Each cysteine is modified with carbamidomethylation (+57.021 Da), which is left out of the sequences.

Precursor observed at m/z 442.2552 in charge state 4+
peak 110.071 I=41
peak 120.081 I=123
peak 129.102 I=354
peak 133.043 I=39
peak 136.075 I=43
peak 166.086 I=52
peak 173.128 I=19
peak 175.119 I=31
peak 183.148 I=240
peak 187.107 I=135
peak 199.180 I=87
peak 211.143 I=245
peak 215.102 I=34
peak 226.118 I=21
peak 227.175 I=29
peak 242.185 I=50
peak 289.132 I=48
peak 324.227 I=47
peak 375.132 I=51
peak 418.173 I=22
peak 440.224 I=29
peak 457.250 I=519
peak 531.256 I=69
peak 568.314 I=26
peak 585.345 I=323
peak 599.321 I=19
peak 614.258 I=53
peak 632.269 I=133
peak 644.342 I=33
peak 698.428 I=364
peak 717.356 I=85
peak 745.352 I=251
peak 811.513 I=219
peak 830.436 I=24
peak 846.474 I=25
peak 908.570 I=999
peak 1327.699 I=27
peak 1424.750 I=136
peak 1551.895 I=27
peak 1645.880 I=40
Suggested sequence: DVCKELLPLIKPQGR, probability 0.99
Formula: C78H136N22O22S
Intensity explained: 82%
From protein: Carbonyl reductase [NADPH] 1 (Cbr1, P48758)
Order not shown by the fragments: D1-V2, K4-E5, P12-G14
Peak annotations: 133.043 = immonium C(cam), 175.119 = y1, 183.148 = int(LP-CO), 187.107 = a2, 199.180 = int(LL-CO), 211.143 = int(LP), 215.102 = b2, 226.118 = int(PQ), 227.175 = int(LL), 242.185 = int(IK), 289.132 = int(CK), 324.227 = int(LLP), 375.132 = b3, 418.173 = int(CKE), 440.224 = y4-NH3, 457.250 = y4, 531.256 = int(CKEL), 568.314 = y5-NH3, 585.345 = y5, 614.258 = b5-H2O, 632.269 = b5, 698.428 = y6, 717.356 = a6, 745.352 = b6, 811.513 = y7, 908.570 = y8, 1551.895 = y13

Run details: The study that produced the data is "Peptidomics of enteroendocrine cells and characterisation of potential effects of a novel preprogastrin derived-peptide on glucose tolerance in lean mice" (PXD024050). The biological source of the sample is Mus musculus. Protease: none. For these measurements the instrument was Q Exactive.